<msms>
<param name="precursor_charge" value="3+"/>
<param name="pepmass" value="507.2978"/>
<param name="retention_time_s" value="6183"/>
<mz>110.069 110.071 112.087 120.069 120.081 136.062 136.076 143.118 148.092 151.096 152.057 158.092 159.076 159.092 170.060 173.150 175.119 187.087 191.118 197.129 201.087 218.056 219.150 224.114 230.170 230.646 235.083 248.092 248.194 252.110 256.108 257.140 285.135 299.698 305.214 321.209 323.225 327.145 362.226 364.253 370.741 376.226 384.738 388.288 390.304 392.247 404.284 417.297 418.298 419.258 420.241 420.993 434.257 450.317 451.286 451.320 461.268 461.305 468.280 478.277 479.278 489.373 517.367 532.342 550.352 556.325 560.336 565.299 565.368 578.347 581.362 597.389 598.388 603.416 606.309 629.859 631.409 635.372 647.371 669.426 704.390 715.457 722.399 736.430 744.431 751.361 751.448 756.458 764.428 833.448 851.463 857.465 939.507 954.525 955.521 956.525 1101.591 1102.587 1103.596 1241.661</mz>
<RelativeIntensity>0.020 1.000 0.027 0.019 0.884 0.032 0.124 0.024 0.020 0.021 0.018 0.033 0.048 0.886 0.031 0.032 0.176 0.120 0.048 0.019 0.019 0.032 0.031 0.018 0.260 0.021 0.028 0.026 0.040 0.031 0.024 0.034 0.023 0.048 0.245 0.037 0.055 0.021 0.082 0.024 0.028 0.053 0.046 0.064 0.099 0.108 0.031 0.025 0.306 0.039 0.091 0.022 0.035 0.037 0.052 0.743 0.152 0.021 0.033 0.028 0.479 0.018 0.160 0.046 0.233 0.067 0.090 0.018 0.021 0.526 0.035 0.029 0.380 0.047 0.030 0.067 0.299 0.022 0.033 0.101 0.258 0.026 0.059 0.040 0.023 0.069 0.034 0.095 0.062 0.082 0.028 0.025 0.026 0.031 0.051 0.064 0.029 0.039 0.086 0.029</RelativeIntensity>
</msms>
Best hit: [+304.2071]-SSVWSAFK[+304.2071]
Match confidence: very strong
Other candidates: none found
Modified residues: a TMTpro tag on the N-terminus and a TMTpro tag on K8
Precursor error: +1.6 ppm
Explained intensity: 51%
Bond coverage: 7 of 7
From protein: DnaJ homolog subfamily C member 13 (DNAJC13, O75165)
Position in protein: 2183-2190
Taxon: Homo sapiens
Observed mass: 1518.872 Da
Stretches of unproven order: none
Ion assignments:
imm F	120.081
internal SA	159.076
imm W	159.092
y2++	299.698
cleaved tag	305.214
a1	364.253
b1	392.247
a2	451.286
y1	451.320
b2-H2O	461.268
b2	479.278
a3	550.352
b3-H2O	560.336
b3	578.347
y2-NH3	581.362
y2	598.388
y3	669.426
a4	736.430
y4	756.458
b4	764.428
b5-H2O	833.448
b5	851.463

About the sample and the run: The biological source of the sample is Homo sapiens. Digestion was done with trypsin. Spectra were recorded on Orbitrap Exploris 480 using HCD fragmentation.